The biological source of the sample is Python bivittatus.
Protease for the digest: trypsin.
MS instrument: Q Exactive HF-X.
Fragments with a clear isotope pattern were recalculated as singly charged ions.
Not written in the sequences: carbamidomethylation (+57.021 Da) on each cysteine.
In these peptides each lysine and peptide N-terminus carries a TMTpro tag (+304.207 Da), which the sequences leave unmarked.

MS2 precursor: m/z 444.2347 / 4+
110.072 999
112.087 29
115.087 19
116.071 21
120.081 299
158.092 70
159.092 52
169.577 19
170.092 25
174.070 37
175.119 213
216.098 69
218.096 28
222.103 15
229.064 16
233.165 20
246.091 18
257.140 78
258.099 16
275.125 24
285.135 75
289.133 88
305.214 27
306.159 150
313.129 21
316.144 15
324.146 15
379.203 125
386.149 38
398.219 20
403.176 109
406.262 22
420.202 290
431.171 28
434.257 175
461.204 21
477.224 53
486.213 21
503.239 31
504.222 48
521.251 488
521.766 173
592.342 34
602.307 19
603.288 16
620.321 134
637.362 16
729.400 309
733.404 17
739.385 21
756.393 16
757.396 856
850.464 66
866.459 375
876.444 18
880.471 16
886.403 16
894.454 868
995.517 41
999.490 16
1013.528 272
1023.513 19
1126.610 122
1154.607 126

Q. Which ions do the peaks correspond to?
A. 110.072 (imm(H)), 112.087 (imm(R-NH3)), 120.081 (imm(F)), 158.092 (y1-NH3), 159.092 (imm(W)), 175.119 (y1), 216.098 (int. TN), 218.096 (int. NM-CO), 246.091 (int. NM), 257.140 (int. HF-CO), 275.125 (int. HH), 285.135 (int. HF), 289.133 (y2-NH3), 305.214 (tag ion), 306.159 (y2), 324.146 (int. WH), 379.203 (b3++), 398.219 (int. HFL), 403.176 (y3-NH3), 406.262 (a1), 420.202 (y3), 434.257 (b1), 461.204 (int. WHH), 503.239 (y4-H2O), 504.222 (y4-NH3), 521.251 (y4), 592.342 (a2), 602.307 (y5-H2O), 603.288 (y5-NH3), 620.321 (y5), 729.400 (a3), 733.404 (y6), 739.385 (b3-H2O), 757.396 (b3), 866.459 (a4), 876.444 (b4-H2O), 880.471 (y7), 894.454 (b4), 1023.513 (b5-H2O), 1126.610 (a6), 1154.607 (b6)

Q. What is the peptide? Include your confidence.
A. EWHHFLVTNMR
Match confidence: 0.99

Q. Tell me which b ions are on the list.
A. b1, b3, b4 and b6.

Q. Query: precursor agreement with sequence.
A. The calculated m/z is 444.2349, so the error is -0.5 ppm.